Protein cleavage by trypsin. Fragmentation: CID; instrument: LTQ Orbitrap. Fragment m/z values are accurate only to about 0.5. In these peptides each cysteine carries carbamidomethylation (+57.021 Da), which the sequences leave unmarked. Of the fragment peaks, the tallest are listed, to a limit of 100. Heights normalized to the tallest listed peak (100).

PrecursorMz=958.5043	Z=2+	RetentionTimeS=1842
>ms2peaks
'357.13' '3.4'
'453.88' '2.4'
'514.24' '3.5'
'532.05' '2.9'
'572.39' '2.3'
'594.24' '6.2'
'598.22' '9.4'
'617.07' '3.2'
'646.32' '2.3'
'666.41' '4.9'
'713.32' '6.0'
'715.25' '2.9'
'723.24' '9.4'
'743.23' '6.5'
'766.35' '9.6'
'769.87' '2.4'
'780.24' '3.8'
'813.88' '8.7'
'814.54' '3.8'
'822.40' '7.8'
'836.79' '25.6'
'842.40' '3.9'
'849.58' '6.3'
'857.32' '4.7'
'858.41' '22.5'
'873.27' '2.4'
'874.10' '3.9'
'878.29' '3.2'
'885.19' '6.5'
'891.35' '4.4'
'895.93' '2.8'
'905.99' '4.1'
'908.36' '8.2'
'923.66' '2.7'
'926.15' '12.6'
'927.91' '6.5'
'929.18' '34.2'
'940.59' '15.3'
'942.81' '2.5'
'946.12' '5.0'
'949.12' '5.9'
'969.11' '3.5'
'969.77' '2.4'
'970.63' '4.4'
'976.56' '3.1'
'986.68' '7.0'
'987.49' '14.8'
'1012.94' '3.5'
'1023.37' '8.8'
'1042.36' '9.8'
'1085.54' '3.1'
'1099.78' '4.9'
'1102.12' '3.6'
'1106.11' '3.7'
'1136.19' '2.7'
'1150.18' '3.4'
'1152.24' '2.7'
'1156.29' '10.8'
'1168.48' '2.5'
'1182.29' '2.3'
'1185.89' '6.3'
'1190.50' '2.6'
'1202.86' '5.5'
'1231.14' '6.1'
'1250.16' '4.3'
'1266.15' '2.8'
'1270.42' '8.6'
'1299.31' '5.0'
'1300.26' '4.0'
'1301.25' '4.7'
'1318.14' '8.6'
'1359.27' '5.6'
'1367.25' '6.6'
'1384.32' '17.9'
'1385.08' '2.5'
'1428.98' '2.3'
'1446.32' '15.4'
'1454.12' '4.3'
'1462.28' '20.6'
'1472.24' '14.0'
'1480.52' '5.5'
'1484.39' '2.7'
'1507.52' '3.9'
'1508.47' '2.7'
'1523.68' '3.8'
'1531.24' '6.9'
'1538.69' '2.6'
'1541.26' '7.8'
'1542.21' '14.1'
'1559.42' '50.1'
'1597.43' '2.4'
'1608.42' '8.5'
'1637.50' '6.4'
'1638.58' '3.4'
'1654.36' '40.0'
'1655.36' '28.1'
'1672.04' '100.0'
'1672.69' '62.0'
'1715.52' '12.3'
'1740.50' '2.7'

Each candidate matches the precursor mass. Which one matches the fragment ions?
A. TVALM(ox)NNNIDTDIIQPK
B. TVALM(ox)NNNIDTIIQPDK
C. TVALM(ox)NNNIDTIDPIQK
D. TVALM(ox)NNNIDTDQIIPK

Final answer: D, TVALM(ox)NNNIDTDQIIPK. Matches among the b and y ions: 19 for A, 17 for B, 16 for C and 22 for D.

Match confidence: very high
Fragment annotation: 532.05: b5; 598.22: y5; 713.32: y6; 766.35: y13(2+); 858.41: y15(2+); 874.10: b8; 929.18: y8; 969.11: b9-H2O; 1042.36: y9; 1102.12: b10; 1156.29: y10; 1270.42: y11; 1301.25: b12-NH3; 1318.14: b12; 1384.32: y12; 1446.32: b13; 1559.42: b14; 1654.36: b15-H2O; 1655.36: b15-H2O 13C; 1672.69: b15; 1715.52: y15